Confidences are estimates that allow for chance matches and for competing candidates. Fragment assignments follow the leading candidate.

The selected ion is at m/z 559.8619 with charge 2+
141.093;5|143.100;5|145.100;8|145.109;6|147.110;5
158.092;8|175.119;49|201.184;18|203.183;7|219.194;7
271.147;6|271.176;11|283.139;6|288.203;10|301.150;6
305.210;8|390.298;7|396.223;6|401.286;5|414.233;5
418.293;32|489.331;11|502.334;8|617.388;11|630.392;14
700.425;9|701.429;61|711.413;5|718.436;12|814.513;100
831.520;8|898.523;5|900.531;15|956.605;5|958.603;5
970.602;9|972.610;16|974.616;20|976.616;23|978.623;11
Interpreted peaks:
| m/z | ion |
|---|---|
| 158.092 | y1-NH3 |
| 175.119 | y1 |
| 271.176 | y2-NH3 |
| 283.139 | AQT-H2O internal |
| 288.203 | y2 |
| 301.150 | AQT internal |
| 305.210 | cleaved tag |
| 390.298 | a1 |
| 401.286 | y3 |
| 414.233 | AQTL internal |
| 418.293 | b1 |
| 489.331 | b2 |
| 502.334 | y4 |
| 617.388 | b3 |
| 630.392 | y5 |
| 700.425 | b4-H2O |
| 701.429 | y6 |
| 718.436 | b4 |
| 831.520 | b5 |
Interpretation: [iTRAQ8plex]-IAQTLLR
Est. probability: 0.98
Alternative assignments: nothing close
Mods: an iTRAQ 8-plex tag on the N-terminus
Formula: C43[13C]7H91N14[15N]O13
Theoretical neutral mass: 1117.7126 Da
Precursor error: -3.0 ppm
Explained intensity: 49%
Bonds covered: 6 of 6
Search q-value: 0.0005
Neutral mass: 1117.709 Da
Stretches of unproven order: none

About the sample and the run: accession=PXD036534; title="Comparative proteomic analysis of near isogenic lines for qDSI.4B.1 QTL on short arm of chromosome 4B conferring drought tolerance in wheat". Source organism: Triticum aestivum. Recorded for this sample: strain: near-isogenic line pair qDSI.4B.1-8; material: flag leaf; time: 7 days after anthesis; fraction: 8. Proteolytic enzyme: trypsin. MS used: Q Exactive HF.